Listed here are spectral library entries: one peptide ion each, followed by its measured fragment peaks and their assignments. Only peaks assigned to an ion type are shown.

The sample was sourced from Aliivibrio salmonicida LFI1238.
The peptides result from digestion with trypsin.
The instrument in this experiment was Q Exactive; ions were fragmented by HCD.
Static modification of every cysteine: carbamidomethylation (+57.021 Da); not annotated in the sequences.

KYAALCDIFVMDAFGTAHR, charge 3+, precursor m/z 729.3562
m/z 158.092, h 8, assignment y(1)-NH3
m/z 175.119, h 63, assignment y(1)
m/z 201.123, h 16, assignment internal DI-CO
m/z 219.149, h 14, assignment internal FV-CO
m/z 229.118, h 7, assignment internal DI
m/z 235.108, h 10, assignment internal YA
m/z 247.074, h 20, assignment internal MD
m/z 247.144, h 14, assignment internal FV
m/z 276.065, h 20, assignment internal CD
m/z 295.150, h 8, assignment y(2)-NH3
m/z 306.144, h 12, assignment internal YAA
m/z 312.178, h 15, assignment y(2)
m/z 318.111, h 12, assignment internal MDA
m/z 344.680, h 9, assignment y(6)++
m/z 346.143, h 10, assignment internal VMD
m/z 363.202, h 9, assignment b(3)
m/z 383.214, h 16, assignment y(3)
m/z 389.148, h 24, assignment internal LCD
m/z 434.240, h 15, assignment b(4)
m/z 460.185, h 9, assignment internal ALCD
m/z 484.262, h 18, assignment y(4)
m/z 541.284, h 100, assignment y(5)
m/z 547.324, h 19, assignment b(5)
m/z 688.351, h 75, assignment y(6)
m/z 707.352, h 7, assignment b(6)
m/z 759.389, h 76, assignment y(7)
m/z 822.380, h 56, assignment b(7)
m/z 874.415, h 92, assignment y(8)
m/z 907.470, h 9, assignment a(8)
m/z 935.461, h 76, assignment b(8)
m/z 1005.456, h 87, assignment y(9)
m/z 1082.533, h 57, assignment b(9)
m/z 1104.525, h 35, assignment y(10)
m/z 1181.602, h 21, assignment b(10)
m/z 1251.594, h 23, assignment y(11)
Posterior probability: 0.99

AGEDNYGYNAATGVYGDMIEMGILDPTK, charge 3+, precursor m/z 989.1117
m/z 215.139, h 4, assignment internal IE-CO
m/z 221.092, h 4, assignment internal YG
m/z 230.150, h 6, assignment y(2)-H2O
m/z 240.134, h 4, assignment internal TGV-H2O
m/z 243.134, h 7, assignment internal IE
m/z 248.160, h 16, assignment y(2)
m/z 258.145, h 7, assignment internal TGV
m/z 278.113, h 4, assignment internal NY
m/z 302.153, h 4, assignment internal MGI
m/z 304.096, h 5, assignment internal GDM
m/z 327.203, h 8, assignment y(3)-H2O
m/z 336.119, h 28, assignment internal YGD
m/z 345.213, h 100, assignment y(3)
m/z 373.135, h 4, assignment b(4)
m/z 431.197, h 4, assignment internal IEMG
m/z 442.230, h 5, assignment y(4)-H2O
m/z 460.240, h 43, assignment y(4)
m/z 470.152, h 5, assignment b(5)-NH3
m/z 487.178, h 4, assignment b(5)
m/z 573.325, h 17, assignment y(5)
m/z 633.214, h 6, assignment b(6)-NH3
m/z 650.241, h 8, assignment b(6)
m/z 686.408, h 7, assignment y(6)
m/z 690.236, h 5, assignment b(7)-NH3
m/z 743.430, h 30, assignment y(7)
m/z 853.300, h 6, assignment b(8)-NH3
m/z 870.327, h 5, assignment b(8)
m/z 874.470, h 21, assignment y(8)
m/z 984.368, h 5, assignment b(9)
m/z 985.500, h 5, assignment y(9)-H2O
m/z 1003.513, h 30, assignment y(9)
m/z 1038.382, h 6, assignment b(10)-NH3
m/z 1055.407, h 8, assignment b(10)
m/z 1109.419, h 5, assignment b(11)-NH3
m/z 1116.598, h 14, assignment y(10)
m/z 1126.443, h 5, assignment b(11)
m/z 1247.640, h 5, assignment y(11)
m/z 1266.500, h 5, assignment b(13)-H2O
m/z 1284.513, h 6, assignment b(13)
m/z 1362.664, h 6, assignment y(12)
m/z 1366.558, h 4, assignment b(14)-NH3
m/z 1383.579, h 6, assignment b(14)
m/z 1419.687, h 14, assignment y(13)
m/z 1582.749, h 10, assignment y(14)
Posterior probability: 0.99